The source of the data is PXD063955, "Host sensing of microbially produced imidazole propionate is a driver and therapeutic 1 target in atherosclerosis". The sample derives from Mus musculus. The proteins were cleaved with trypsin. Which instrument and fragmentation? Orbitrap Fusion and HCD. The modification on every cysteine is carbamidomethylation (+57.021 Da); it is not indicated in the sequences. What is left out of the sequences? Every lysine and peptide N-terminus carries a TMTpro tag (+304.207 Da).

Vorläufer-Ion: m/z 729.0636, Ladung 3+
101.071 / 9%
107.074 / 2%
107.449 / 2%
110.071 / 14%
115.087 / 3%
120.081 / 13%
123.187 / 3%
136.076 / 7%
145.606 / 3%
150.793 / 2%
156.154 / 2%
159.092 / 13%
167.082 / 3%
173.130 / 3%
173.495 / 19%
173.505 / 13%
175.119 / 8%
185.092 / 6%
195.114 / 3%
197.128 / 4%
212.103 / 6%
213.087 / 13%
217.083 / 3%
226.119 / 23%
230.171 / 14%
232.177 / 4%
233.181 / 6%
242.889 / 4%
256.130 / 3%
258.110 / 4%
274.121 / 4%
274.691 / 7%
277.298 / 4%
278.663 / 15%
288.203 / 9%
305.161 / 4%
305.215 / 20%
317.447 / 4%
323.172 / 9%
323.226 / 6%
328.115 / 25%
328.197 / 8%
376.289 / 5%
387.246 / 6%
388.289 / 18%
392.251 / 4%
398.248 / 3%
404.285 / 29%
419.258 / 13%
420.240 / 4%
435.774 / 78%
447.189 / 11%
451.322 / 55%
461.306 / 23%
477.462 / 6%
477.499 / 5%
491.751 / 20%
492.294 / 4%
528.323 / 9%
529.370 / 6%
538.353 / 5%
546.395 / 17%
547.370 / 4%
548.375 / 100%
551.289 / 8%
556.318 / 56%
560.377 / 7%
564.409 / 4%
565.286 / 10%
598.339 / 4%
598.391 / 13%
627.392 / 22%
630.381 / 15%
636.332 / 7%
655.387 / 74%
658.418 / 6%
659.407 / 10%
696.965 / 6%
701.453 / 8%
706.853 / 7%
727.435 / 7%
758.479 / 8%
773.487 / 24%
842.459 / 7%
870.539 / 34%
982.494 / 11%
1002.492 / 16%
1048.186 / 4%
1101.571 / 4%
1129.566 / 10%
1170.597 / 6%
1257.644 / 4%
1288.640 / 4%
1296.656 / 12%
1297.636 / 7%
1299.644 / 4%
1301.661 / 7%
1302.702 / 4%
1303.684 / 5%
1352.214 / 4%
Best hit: NHVPDDFWPPQPK (0.99)
Modified residues: only the fixed ones | Calculated monoisotopic mass: 2184.1613 Da | Intensity explained: 62% | Cleavages seen: 9 of 12 | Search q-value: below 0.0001 | Protein's organism: Mus musculus | Neutral mass: 2184.169 Da | Stretches of unproven order: P4-D6, P10-Q11
Peak labels:
- y1, 451.322
- y2, 548.375
- y2 2+, 274.691
- y4, 773.487
- y4 2+, 387.246
- y5, 870.539
- y5 2+, 435.774
- b1, 419.258
- b2, 556.318
- b2 2+, 278.663
- b3, 655.387
- b3 2+, 328.197
- b6, 982.494
- b6 2+, 491.751
- b7, 1129.566
- b7 2+, 565.286
- b9 2+, 706.853
- y3-NH3, 659.407
- b8-H2O, 1297.636
- a2, 528.323
- a3, 627.392
- a7, 1101.571
- PD-CO internal, 185.092
- PP internal, 195.114
- VP internal, 197.128
- PD internal, 213.087
- PQ internal, 226.119
- PPQ internal, 323.172
- PDD internal, 328.115
- imm(Q), 101.071
- imm(H), 110.071
- imm(F), 120.081
- imm(W), 159.092
- whole tag, 305.215